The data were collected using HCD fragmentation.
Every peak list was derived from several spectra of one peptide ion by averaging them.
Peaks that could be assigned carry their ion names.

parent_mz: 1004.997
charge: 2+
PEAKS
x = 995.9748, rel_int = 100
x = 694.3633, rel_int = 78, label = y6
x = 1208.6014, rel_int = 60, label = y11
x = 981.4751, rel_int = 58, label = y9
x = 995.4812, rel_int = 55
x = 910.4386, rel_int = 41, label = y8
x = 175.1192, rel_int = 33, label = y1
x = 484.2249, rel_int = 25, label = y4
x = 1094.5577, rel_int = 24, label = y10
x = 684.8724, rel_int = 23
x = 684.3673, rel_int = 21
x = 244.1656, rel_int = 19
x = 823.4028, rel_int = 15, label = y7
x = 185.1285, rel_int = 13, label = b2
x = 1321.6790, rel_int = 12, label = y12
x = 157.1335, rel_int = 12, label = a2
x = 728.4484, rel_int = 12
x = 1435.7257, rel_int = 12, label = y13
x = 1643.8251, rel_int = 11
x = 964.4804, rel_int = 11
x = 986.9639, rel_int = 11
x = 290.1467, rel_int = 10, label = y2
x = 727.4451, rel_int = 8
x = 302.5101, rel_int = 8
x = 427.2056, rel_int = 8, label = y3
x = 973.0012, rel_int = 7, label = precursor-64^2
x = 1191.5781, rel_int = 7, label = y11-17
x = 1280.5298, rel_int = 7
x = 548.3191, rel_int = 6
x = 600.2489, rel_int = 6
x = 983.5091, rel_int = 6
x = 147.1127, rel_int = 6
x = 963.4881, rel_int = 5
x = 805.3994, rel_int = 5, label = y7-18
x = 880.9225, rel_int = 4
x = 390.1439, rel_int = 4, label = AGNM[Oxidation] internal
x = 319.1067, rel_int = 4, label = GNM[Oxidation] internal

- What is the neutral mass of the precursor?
  Neutral mass = 2 × (m/z − 1.00728) = 2007.979 Da.

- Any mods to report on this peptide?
  Yes (oxidation on M6).

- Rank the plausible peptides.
  ALAGNM[Oxidation]NINLASEPIGHDR [99%]

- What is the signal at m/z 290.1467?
  The ion y2 accounts for m/z 290.1467: the last 2 residues (DR), charge 1+.

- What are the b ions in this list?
  b2.

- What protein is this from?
  Aconitate hydratase A (acnA, P25516), residues 559 to 577.